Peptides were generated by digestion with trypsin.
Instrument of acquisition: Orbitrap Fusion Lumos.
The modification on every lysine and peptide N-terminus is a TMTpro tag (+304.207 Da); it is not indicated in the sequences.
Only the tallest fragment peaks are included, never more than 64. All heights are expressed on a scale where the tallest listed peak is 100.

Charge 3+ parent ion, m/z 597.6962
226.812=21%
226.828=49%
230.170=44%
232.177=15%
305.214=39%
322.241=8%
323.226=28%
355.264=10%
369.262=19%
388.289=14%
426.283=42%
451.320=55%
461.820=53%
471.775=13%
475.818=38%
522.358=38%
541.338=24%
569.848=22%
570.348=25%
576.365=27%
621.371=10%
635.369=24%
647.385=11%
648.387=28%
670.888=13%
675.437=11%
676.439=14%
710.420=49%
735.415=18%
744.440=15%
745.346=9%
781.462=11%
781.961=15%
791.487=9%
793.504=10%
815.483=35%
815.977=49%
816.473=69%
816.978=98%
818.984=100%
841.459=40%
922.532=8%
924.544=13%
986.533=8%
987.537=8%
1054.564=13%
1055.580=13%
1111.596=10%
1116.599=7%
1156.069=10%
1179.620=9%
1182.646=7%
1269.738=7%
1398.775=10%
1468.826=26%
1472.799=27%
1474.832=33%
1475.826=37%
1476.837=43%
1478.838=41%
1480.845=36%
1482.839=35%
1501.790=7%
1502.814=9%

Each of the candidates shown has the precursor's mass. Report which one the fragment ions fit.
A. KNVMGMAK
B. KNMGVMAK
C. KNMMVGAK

Result: A, KNVMGMAK.

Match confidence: firm
Ion assignments: 305.214: cleaved tag; 369.262: b1^2; 426.283: b2^2; 451.320: y1; 475.818: b3^2; 522.358: y2; 541.338: b4^2; 569.848: b5^2; 570.348: b5^2 M+1; 635.369: b6^2; 670.888: b7^2; 710.420: y4; 841.459: y5; 1054.564: y7; 1269.738: b6